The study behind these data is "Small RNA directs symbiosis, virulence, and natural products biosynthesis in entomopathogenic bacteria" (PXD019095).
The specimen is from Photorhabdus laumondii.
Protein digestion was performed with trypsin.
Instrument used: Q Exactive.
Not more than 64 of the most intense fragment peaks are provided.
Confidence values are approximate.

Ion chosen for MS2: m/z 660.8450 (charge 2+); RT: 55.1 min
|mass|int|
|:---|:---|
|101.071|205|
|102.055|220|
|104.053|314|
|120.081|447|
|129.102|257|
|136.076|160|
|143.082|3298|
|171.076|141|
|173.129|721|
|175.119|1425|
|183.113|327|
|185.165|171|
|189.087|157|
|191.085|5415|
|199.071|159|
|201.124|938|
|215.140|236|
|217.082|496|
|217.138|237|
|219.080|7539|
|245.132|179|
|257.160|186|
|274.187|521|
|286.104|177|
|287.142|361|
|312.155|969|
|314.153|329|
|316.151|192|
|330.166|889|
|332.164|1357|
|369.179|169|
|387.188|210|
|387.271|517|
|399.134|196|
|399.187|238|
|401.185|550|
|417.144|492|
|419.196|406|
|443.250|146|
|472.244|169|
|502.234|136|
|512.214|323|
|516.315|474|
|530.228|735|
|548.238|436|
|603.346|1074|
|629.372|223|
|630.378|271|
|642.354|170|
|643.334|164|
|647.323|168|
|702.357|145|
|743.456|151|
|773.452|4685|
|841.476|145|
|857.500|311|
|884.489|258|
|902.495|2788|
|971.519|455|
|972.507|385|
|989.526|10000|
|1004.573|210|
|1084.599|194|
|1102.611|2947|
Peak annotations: 175.12 y1; 274.19 y2; 387.27 y3; 516.32 y4; 603.35 y5; 773.45 y7; 902.50 y8; 989.53 y9; 1102.61 y10; 219.08 b2; 332.16 b3; 419.20 b4; 548.24 b5; 257.16 y2-NH3; 642.35 y6-H2O; 884.49 y8-H2O; 971.52 y9-H2O; 972.51 y9-NH3; 1084.60 y10-H2O; 314.15 b3-H2O; 401.19 b4-H2O; 530.23 b5-H2O; 191.09 a2; 173.13 int. IS-CO; 183.11 int. IS-H2O; 189.09 int. SE-CO; 199.07 int. SE-H2O; 201.12 int. IS; 217.08 int. SE; 217.14 int. MI-CO; 245.13 int. MI; 312.16 int. ISE-H2O; 330.17 int. ISE; 387.19 int. SELG; 443.25 int. ISEL; 102.06 immonium E; 104.05 immonium M
Hits:
#1 SMISELGSEIVR - very high, 99%
Modified residues: none | Monoisotopic mass: 1319.6755 Da | Precursor error: -0.0 ppm | Cleavages seen: 9 of 11 | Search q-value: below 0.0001 | Protein match: Poly(A) polymerase I (pcnB, A0A6L9JUY3) | Precursor neutral mass: 1319.675 Da | Residues the ladder does not order: S1-M2, L6-G7